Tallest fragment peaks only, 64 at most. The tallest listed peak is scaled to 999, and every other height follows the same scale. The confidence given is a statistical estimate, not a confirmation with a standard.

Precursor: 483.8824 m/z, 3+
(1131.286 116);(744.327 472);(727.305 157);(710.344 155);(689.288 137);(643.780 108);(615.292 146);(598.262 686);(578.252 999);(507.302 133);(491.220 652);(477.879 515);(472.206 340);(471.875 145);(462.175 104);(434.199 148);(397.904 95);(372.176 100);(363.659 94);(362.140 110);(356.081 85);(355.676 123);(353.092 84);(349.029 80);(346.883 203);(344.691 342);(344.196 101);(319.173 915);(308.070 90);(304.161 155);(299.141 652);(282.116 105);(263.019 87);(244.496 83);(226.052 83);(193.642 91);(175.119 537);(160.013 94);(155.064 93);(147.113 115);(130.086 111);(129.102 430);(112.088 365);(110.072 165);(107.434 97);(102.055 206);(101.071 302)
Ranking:
1. QTRNDEQSGDGSR (99%)
Modified residues: none; Molecular formula: C53H88N22O26; Calculated mass: 1448.6240 Da; Precursor mass error: +0.9 ppm; Share of listed intensity explained: 61%; Backbone bonds with an ion: 6 of 12; Protein match: Filaggrin (FLG, P20930); Neutral mass: 1448.625 Da; Stretches of unproven order: Q1-E6, G11-S12
Fragment matches:
(1131.286 116) = none;(744.327 472) = b6;(727.305 157) = b6-NH3;(710.344 155) = none;(689.288 137) = y7-NH3;(643.780 108) = none;(615.292 146) = none;(598.262 686) = b5-NH3;(578.252 999) = y6;(507.302 133) = none;(491.220 652) = y5;(477.879 515) = precursor-H2O+++;(472.206 340) = none;(471.875 145) = none;(462.175 104) = none;(434.199 148) = y4;(397.904 95) = none;(372.176 100) = none;(363.659 94) = b6-H2O++;(362.140 110) = none;(356.081 85) = none;(355.676 123) = none;(353.092 84) = none;(349.029 80) = none;(346.883 203) = none;(344.691 342) = none;(344.196 101) = none;(319.173 915) = y3;(308.070 90) = none;(304.161 155) = none;(299.141 652) = b5-H2O++;(282.116 105) = none;(263.019 87) = none;(244.496 83) = none;(226.052 83) = none;(193.642 91) = none;(175.119 537) = y1;(160.013 94) = none;(155.064 93) = none;(147.113 115) = none;(130.086 111) = none;(129.102 430) = none;(112.088 365) = imm(R-NH3);(110.072 165) = none;(107.434 97) = none;(102.055 206) = imm(E);(101.071 302) = a1

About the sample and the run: Sampled organism(s): Homo sapiens. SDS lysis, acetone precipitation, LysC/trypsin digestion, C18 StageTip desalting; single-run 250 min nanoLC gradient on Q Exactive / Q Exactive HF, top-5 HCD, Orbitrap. Sample conditions: material: cell line; strain: OVISE. The sample was digested using trypsin. MS2 fragmentation method: HCD.